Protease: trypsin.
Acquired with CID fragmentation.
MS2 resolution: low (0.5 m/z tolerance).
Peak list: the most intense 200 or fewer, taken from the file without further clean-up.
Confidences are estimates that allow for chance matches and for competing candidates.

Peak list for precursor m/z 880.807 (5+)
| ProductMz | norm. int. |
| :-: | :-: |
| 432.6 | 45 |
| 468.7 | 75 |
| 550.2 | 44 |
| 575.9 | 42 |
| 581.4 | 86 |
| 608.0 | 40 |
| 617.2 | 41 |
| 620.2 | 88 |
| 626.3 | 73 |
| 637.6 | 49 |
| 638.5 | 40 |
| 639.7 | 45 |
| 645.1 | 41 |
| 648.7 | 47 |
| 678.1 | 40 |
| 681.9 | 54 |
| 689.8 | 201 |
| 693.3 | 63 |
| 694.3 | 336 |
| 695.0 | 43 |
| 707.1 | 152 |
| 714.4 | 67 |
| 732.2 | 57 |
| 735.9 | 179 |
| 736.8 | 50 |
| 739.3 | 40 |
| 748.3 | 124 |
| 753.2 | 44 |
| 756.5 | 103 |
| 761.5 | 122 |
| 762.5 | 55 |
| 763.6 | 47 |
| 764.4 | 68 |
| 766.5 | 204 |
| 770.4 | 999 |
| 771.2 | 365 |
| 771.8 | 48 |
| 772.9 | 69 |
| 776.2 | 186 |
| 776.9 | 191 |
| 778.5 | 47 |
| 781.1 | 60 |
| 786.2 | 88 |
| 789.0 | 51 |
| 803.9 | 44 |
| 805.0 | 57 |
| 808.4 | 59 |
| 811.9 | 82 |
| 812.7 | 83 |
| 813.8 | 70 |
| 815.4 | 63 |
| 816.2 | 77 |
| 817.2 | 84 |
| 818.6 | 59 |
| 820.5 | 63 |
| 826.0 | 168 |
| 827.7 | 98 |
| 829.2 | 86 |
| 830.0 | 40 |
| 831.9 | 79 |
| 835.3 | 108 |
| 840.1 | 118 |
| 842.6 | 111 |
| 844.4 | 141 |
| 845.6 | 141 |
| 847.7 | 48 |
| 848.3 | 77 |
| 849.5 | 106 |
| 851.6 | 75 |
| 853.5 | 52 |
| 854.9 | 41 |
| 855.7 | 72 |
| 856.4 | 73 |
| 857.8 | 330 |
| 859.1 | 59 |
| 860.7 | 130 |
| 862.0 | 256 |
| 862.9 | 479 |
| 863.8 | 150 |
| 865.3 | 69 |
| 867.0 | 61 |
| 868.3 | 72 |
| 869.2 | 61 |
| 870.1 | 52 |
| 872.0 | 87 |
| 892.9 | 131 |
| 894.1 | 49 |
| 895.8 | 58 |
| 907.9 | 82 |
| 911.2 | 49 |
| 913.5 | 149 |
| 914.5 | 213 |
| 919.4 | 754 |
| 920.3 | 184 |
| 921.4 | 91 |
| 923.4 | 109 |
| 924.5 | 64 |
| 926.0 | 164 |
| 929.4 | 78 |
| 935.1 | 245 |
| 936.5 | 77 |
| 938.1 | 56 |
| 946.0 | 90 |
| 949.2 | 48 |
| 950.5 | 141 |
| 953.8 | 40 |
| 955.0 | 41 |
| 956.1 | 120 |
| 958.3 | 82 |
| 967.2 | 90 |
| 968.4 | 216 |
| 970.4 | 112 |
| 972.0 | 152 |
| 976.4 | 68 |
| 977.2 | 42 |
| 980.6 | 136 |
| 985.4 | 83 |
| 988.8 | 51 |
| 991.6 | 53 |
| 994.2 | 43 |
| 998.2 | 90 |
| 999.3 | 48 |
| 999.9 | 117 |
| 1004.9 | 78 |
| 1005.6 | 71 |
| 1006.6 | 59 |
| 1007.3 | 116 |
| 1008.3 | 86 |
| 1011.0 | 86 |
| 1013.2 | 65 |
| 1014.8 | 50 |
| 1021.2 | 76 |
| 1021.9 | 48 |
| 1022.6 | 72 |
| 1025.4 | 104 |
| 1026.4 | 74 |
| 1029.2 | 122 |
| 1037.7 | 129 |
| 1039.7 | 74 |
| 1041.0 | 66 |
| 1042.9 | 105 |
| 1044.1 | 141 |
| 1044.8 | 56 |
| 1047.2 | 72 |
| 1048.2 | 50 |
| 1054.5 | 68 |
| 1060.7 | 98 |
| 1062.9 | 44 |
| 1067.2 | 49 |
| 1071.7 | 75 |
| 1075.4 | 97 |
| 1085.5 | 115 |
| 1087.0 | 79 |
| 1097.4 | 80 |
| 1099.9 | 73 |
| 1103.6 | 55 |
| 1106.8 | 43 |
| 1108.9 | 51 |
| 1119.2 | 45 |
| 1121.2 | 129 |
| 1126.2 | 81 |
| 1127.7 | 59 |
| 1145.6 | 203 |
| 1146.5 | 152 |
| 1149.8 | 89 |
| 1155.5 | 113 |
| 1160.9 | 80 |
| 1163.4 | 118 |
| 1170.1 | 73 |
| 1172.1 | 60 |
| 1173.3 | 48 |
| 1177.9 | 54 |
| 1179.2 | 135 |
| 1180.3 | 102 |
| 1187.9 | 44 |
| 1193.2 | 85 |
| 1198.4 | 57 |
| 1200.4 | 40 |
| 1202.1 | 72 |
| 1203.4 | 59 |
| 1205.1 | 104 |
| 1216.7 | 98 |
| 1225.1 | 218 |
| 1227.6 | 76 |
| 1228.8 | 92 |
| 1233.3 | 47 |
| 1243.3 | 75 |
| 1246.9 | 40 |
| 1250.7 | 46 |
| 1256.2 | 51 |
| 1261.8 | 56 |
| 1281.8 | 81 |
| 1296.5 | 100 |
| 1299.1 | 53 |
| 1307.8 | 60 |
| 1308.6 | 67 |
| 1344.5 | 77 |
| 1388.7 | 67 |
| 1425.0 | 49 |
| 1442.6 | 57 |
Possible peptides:
1. RHPYFYAPELLYYAEQYNEILTQCCAEADKESCLTPK - 50%
2. anything else - 50%
Neutral mass: 4398.999 Da
Fragment ions: {"694.3": "b11^2+", "857.8": "b13^2+", "776.2": "b12^2+", "892.9": "b14^2+", "581.4": "b9^2+"}